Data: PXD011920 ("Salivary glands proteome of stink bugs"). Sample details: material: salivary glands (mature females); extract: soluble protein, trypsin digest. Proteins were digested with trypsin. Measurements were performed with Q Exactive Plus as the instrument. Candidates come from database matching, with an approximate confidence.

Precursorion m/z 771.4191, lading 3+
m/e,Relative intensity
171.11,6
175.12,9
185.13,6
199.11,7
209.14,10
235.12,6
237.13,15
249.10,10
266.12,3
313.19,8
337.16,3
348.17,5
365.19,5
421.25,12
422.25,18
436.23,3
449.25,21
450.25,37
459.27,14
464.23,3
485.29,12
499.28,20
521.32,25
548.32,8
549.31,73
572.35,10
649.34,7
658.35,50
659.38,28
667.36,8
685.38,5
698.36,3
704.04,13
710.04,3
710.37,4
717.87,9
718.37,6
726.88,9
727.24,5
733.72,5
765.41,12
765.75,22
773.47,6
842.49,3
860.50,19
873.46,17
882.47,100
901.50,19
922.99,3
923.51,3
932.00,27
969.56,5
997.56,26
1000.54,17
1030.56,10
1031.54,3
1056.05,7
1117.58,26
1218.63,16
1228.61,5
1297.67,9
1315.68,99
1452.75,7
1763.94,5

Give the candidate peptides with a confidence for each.
LAQHVPTLHPTSEELSIGNIR
Confidence: high

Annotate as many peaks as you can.
- 175.12: y1 +R
- 459.27: y4 +GNI
- 572.35: y5 +I
- 659.38: y6 +S
- 901.50: y8 +EL
- 1030.56: y9 +E
- 1117.58: y10 +S
- 1218.63: y11 +T
- 1315.68: y12 +P
- 658.35: y12^2+
- 1452.75: y13 +H
- 726.88: y13^2+
- 1763.94: y16 +PTL
- 882.47: y16^2+
- 932.00: y17^2+ +V
- 1000.54: y18^2+ +H
- 667.36: y18^3+
- 710.04: y19^3+ +Q
- 733.72: y20^3+ +A
- 185.13: b2 +LA
- 313.19: b3 +Q
- 450.25: b4 +H
- 549.31: b5 +V
- 860.50: b8 +PTL
- 997.56: b9 +H
- 499.28: b9^2+
- 1297.67: y12-H2O
- 649.34: y12-H2O^2+
- 717.87: y13-H2O^2+
- 718.37: y13-NH3^2+
- 873.46: y16-H2O^2+
- 922.99: y17-H2O^2+
- 1056.05: y19-NH3^2+
- 842.49: b8-H2O
- 422.25: a4
- 521.32: a5
- 969.56: a9
- 765.41: prec-H2O^3+
- 765.75: prec-NH3^3+
- 171.11: internal-IG
- 199.11: internal-PT
- 209.14: internal-HV-CO
- 235.12: internal-HP
- 237.13: internal-HV
- 266.12: internal-QH
- 337.16: internal-AQH
- 365.19: internal-QHV
- 436.23: internal-AQHV
- 449.25: internal-PTLH
- 710.37: y19^3+ isotope